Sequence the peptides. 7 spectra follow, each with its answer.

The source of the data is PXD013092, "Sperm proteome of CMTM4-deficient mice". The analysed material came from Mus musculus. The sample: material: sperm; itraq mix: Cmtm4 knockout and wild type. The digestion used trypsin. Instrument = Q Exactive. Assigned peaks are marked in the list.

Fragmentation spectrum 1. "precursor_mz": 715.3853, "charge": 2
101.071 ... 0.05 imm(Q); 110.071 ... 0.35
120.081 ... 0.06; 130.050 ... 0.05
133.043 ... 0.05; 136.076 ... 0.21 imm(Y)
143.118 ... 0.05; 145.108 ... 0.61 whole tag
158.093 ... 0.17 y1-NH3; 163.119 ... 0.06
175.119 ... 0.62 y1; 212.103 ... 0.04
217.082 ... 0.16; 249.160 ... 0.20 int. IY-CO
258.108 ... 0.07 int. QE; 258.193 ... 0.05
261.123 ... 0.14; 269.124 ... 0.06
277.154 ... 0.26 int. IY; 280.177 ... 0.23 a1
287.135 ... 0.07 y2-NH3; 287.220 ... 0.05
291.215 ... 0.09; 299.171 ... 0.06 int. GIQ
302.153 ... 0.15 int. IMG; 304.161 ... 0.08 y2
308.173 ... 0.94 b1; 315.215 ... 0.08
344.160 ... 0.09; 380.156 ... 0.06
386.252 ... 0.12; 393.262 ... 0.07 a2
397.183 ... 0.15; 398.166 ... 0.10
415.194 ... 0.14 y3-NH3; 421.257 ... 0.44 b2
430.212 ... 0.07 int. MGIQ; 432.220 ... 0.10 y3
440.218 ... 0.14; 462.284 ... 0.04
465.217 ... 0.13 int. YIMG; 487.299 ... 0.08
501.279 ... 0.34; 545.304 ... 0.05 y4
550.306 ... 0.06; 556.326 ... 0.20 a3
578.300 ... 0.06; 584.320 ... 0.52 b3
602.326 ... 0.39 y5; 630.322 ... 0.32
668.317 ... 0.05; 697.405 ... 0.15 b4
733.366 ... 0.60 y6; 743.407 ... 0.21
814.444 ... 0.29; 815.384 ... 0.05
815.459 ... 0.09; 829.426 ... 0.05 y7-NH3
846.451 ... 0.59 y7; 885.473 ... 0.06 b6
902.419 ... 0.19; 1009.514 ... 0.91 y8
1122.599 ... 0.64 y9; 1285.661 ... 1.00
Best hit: [+144.1021]-YIYIMGIQER
Assignment confidence: 0.99
Theoretical neutral mass: 1428.7557 Da

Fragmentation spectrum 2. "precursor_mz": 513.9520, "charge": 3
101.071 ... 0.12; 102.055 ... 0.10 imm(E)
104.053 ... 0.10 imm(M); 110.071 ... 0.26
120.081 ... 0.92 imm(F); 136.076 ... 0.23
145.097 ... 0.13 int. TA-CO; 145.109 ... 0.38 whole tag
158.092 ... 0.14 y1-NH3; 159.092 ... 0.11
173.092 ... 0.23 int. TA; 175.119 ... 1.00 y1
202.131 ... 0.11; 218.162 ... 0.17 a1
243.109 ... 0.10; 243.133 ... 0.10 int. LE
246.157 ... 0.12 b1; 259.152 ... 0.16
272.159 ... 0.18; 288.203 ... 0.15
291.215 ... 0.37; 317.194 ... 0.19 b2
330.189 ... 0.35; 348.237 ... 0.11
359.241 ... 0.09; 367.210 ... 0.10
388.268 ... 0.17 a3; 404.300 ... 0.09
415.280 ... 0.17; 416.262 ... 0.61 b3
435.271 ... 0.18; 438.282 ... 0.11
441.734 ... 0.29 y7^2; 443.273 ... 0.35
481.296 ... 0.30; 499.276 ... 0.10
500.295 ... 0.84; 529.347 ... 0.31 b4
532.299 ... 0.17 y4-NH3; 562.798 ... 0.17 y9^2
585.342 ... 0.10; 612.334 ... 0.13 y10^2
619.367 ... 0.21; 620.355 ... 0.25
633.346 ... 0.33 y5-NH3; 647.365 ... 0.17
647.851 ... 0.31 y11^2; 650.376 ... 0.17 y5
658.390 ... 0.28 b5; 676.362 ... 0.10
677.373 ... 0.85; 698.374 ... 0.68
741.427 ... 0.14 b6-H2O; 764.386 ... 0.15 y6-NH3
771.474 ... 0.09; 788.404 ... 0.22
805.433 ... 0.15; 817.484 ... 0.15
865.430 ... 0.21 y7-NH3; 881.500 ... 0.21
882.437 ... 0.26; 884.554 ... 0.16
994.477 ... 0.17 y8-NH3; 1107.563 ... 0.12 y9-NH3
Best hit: [+144.1021]-TAVLETMTAFRR
Assignment confidence: 0.99
Theoretical neutral mass: 1538.8361 Da

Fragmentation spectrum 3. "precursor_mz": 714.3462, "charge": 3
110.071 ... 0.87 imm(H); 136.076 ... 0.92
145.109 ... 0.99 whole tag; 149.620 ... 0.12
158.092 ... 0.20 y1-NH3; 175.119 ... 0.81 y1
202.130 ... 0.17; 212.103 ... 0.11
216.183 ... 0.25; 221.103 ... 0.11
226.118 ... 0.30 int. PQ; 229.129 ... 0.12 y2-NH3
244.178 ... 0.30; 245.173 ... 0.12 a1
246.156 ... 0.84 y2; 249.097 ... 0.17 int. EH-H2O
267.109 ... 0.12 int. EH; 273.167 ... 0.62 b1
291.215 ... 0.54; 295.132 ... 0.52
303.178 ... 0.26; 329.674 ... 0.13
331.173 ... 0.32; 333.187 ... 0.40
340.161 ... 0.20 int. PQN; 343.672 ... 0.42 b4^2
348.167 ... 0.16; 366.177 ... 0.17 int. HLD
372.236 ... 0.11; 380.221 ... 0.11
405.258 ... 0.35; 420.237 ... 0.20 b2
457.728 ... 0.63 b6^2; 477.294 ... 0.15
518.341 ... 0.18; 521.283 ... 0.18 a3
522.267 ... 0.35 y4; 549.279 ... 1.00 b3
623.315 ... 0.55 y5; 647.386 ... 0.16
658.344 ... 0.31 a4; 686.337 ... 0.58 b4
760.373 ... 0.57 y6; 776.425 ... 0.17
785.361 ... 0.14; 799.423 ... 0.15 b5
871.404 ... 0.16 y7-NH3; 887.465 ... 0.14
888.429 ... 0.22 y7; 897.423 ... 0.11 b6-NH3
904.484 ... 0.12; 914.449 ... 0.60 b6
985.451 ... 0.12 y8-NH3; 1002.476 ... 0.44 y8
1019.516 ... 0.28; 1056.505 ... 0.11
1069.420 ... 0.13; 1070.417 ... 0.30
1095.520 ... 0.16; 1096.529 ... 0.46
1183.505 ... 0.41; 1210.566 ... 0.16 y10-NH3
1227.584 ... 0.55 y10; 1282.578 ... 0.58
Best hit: [+144.1021]-QFEHLDPQNQHTFEAR
Assignment confidence: 0.99
Theoretical neutral mass: 2140.0208 Da

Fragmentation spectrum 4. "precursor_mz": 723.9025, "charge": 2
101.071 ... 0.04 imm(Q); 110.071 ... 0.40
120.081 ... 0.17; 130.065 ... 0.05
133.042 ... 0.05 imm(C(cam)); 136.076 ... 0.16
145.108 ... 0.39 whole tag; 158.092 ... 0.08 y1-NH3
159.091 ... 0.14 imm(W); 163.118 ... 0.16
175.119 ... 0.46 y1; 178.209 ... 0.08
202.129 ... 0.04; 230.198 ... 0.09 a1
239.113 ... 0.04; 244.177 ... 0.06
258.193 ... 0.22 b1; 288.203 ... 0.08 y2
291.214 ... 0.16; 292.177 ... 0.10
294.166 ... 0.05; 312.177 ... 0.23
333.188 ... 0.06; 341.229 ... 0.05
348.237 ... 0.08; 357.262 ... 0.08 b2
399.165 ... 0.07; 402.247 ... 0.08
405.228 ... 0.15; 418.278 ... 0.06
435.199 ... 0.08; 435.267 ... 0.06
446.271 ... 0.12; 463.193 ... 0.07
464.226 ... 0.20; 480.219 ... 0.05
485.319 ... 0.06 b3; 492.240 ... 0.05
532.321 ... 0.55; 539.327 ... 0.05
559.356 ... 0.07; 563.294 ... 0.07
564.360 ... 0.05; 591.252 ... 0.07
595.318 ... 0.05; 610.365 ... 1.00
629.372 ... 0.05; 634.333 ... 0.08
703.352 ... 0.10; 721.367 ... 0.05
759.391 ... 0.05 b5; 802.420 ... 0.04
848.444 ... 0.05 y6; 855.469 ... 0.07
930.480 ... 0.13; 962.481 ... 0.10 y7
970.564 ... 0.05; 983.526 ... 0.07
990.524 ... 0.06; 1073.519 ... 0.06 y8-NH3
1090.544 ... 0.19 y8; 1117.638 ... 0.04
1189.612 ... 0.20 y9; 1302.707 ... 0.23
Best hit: [+144.1021]-LVQNC[+57.0215]LWTLR
Assignment confidence: 0.99
Theoretical neutral mass: 1445.7935 Da

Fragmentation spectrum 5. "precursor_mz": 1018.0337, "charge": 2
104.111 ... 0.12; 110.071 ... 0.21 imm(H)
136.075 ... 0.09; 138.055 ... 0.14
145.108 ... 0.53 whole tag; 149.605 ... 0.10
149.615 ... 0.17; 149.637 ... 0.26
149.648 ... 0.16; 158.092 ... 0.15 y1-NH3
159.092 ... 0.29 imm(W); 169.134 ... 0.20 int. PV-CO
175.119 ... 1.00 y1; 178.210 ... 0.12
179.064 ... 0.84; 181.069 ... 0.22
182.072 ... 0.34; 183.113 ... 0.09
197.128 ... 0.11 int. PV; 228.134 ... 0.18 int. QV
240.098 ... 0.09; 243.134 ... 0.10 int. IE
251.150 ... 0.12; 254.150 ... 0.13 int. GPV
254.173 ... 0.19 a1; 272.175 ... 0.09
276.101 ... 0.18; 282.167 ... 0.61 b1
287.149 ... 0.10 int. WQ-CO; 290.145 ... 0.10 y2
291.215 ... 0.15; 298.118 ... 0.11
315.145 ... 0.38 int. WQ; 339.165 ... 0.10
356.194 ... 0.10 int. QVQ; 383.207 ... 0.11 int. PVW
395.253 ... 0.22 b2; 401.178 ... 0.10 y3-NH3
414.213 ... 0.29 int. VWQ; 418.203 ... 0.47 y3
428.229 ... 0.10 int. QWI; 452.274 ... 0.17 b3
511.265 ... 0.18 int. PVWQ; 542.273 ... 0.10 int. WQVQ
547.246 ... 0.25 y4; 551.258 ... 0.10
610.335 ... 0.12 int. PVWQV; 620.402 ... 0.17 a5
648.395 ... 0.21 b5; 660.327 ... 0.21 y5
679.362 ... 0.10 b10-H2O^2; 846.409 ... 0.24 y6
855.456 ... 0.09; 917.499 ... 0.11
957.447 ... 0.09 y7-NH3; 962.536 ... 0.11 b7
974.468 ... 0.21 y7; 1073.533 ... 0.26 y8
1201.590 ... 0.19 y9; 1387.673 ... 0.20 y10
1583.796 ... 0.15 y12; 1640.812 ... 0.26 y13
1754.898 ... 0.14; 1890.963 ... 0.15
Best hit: [+144.1021]-HLGPVWQVQWIEQDR
Assignment confidence: 0.99
Theoretical neutral mass: 2034.0557 Da

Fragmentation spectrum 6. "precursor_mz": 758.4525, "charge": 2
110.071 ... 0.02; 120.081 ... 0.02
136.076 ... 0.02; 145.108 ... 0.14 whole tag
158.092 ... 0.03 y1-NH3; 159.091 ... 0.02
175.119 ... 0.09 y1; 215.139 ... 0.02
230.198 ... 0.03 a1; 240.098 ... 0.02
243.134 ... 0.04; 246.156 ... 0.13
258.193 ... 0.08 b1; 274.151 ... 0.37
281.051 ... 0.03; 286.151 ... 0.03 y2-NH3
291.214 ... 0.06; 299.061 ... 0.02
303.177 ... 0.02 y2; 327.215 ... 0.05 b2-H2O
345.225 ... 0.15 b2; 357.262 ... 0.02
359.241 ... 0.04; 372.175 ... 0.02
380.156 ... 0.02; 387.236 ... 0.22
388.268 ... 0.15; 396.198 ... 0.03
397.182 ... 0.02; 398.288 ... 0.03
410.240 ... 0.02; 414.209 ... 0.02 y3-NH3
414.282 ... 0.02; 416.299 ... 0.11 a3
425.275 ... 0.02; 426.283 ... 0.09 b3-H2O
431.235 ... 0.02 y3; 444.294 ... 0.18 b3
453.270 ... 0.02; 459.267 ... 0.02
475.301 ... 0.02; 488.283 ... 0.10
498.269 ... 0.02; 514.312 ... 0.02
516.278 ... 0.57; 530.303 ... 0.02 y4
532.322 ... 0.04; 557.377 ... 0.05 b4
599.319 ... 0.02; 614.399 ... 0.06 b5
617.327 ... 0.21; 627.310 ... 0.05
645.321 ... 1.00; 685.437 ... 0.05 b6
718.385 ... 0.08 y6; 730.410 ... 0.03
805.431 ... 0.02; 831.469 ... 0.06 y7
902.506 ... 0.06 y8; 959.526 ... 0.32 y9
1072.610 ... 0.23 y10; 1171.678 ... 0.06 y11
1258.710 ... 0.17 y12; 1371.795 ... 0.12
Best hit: [+144.1021]-LSVLGAITSVQQR
Assignment confidence: 0.99
Theoretical neutral mass: 1514.8902 Da

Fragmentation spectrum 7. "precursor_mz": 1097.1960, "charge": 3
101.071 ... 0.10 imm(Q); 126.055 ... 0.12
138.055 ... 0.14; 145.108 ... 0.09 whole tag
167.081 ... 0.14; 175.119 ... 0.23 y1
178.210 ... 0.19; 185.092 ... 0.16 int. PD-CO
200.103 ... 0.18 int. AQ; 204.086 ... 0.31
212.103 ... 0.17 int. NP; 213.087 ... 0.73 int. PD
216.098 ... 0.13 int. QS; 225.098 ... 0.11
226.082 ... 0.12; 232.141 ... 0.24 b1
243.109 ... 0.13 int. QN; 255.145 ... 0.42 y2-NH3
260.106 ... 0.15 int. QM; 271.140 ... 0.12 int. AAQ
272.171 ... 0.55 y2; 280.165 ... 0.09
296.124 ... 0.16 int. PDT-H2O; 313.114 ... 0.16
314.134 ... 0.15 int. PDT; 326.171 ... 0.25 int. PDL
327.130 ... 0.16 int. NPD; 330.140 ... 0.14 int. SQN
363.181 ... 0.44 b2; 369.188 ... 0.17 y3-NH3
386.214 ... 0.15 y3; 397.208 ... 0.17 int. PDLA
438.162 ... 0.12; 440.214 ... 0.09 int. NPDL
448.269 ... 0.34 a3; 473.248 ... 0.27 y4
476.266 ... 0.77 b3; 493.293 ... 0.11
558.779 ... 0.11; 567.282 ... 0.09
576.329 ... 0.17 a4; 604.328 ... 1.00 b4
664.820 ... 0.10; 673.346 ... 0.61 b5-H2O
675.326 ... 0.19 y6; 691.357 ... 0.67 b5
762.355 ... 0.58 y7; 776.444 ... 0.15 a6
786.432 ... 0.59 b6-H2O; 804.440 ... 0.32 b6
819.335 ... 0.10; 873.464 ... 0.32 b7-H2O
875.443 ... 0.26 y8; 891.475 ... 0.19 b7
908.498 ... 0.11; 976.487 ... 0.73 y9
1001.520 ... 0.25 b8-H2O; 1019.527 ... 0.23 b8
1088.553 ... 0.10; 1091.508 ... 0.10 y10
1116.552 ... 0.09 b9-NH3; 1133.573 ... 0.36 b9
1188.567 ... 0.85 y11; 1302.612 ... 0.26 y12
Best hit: [+144.1021]-SMLQSLSQNPDLAAQMQNPDTLSAMSNPR
Assignment confidence: 0.99
Theoretical neutral mass: 3288.5659 Da